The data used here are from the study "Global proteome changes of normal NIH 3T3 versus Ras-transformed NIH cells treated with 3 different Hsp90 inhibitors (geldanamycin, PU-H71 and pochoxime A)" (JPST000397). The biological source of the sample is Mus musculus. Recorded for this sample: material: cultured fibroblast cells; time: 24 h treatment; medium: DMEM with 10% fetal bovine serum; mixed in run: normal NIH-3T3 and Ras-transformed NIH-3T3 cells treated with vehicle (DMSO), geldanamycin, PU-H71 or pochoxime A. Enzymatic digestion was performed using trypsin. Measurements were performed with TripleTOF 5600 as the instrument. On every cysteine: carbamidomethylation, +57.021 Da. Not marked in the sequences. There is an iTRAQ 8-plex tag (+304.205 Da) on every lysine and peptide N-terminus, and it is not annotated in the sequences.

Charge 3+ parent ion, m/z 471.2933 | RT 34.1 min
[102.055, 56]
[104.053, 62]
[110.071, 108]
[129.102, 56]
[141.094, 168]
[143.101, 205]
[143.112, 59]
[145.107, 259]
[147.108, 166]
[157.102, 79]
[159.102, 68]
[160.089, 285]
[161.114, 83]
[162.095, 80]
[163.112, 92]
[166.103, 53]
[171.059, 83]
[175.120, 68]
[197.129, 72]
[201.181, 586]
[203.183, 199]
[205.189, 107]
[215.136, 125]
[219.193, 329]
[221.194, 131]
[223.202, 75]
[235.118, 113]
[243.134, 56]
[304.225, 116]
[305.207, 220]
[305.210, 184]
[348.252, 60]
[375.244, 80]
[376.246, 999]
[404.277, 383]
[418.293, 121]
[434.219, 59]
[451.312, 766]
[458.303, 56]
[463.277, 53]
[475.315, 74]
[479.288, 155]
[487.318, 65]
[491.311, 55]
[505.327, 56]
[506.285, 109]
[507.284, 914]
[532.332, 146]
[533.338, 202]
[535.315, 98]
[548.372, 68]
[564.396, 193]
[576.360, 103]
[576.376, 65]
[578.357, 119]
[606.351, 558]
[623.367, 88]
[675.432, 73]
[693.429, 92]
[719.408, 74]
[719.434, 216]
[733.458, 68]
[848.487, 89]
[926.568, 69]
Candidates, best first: {"AMVLELK": "confident"}
PTMs: only the fixed ones
Chemical formula: C50[13C]14H114N14[15N]2O16S
Calculated monoisotopic mass: 1410.8730 Da
Error: -10.5 ppm
Intensity explained: 40%
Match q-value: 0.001
Source protein: NEDD8 ultimate buster 1 (Nub1, P54729)
Taxon: Mus musculus
Observed mass: 1410.858 Da
Residues whose order the peaks leave open: none
Assignments:
104.053 → immonium M
305.210 → cleaved tag
348.252 → a1
376.246 → b1
451.312 → y1
479.288 → a2
507.284 → b2
564.396 → y2
578.357 → a3
606.351 → b3
675.432 → y3-H2O
719.434 → b4